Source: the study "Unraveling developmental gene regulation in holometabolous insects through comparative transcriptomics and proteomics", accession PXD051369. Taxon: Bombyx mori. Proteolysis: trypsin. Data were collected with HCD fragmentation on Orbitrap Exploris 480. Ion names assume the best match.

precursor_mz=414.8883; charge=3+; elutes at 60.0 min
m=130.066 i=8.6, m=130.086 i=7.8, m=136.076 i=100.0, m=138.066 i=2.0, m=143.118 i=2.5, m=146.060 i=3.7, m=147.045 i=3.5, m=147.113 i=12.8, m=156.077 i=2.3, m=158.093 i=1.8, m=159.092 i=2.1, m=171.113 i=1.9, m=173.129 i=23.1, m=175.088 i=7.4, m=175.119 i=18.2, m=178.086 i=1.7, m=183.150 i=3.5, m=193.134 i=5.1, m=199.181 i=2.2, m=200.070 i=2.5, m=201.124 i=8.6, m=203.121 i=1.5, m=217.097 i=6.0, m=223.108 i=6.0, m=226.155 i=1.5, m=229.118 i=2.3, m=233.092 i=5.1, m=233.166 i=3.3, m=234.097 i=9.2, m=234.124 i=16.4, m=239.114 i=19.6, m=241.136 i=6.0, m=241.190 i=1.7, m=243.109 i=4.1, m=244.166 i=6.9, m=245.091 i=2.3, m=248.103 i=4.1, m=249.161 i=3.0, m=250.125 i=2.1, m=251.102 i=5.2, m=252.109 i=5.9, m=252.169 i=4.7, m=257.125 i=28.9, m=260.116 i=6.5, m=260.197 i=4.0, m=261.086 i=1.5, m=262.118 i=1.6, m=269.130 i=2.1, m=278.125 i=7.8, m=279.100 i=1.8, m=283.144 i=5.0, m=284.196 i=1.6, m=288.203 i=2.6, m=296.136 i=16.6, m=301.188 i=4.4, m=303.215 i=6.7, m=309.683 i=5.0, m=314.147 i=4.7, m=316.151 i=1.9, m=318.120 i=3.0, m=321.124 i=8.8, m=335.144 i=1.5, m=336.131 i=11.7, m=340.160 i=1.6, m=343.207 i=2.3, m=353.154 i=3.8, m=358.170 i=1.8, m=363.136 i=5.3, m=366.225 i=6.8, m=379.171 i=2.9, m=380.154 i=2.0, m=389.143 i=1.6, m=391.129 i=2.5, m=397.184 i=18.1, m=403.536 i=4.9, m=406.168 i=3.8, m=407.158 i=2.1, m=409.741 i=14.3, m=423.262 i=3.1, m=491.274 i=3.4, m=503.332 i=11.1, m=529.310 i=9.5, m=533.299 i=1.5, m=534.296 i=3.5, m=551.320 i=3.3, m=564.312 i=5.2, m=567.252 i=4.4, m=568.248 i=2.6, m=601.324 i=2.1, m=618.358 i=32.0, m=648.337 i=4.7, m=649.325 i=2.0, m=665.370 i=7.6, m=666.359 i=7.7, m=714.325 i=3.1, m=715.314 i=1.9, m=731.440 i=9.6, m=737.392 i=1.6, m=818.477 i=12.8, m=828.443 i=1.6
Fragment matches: 175.119 -> y1 +R | 303.215 -> y2 +K | 503.332 -> y4 +SI | 252.169 -> y4^2 | 618.358 -> y5 +D | 309.683 -> y5^2 | 731.440 -> y6 +I | 366.225 -> y6^2 | 818.477 -> y7 +S | 409.741 -> y7^2 | 491.274 -> y8^2 +Y | 262.118 -> b2 +NF | 158.093 -> y1-NH3 | 245.091 -> b2-NH3 | 234.124 -> a2 | 397.184 -> a3 | 316.151 -> int. SID | 136.076 -> Y immonium
Peptide call: NFYSIDSIKR
Probability: 0.99
Molecular formula: C56H87N15O17 | Precursor mass error: +2.1 ppm | Intensity explained: 40% | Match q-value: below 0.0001 | Organism: Bombyx mori | Observed mass: 1241.643 Da | Residues whose order the peaks leave open: N1-F2, S7-I8